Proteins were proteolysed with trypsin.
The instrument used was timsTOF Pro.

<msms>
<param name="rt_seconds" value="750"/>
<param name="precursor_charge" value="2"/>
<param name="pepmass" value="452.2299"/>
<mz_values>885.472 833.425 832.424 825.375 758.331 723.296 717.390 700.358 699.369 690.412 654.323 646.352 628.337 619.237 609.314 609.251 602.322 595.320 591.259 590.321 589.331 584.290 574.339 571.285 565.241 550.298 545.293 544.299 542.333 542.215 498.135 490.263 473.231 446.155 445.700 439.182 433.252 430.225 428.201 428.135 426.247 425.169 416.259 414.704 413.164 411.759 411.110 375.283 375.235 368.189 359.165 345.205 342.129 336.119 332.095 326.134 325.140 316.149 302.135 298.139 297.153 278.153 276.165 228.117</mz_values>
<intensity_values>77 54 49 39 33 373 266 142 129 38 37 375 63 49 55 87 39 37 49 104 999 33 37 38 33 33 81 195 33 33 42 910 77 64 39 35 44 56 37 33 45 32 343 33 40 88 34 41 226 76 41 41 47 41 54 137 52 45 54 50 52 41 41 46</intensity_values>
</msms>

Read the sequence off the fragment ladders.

The precursor's neutral mass is 902.445 Da, given m/z 452.2299 and charge 2+.

From a start of water plus a proton (19.018), the y ions read from the C-terminal end:
y2 276.165: +257.147 = a gap that fits E + K, or R + T (order open)
y3 375.235: +99.070 = V
y4 490.263: +115.028 = D
y5 589.331: +99.068 = V
y6 717.390: +128.059 = Q
y7 832.424: +115.034 = D
Delta (MH+ - last y): 71.03 = A

These singly charged ions give only part of the sequence: ADQVDV[gap 257.147].

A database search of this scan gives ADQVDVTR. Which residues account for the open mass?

Gap 257.147 -> TR (257.149)
Calculated mass 902.446 Da; observed 902.445 Da.

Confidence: 99%
Labelled peaks:
m/z 276.165: y2
m/z 375.235: y3
m/z 490.263: y4
m/z 589.331: y5
m/z 717.390: y6
m/z 832.424: y7
m/z 473.231: y4-NH3
m/z 700.358: y6-NH3
m/z 298.139: internal DVT-H2O
m/z 316.149: internal DVT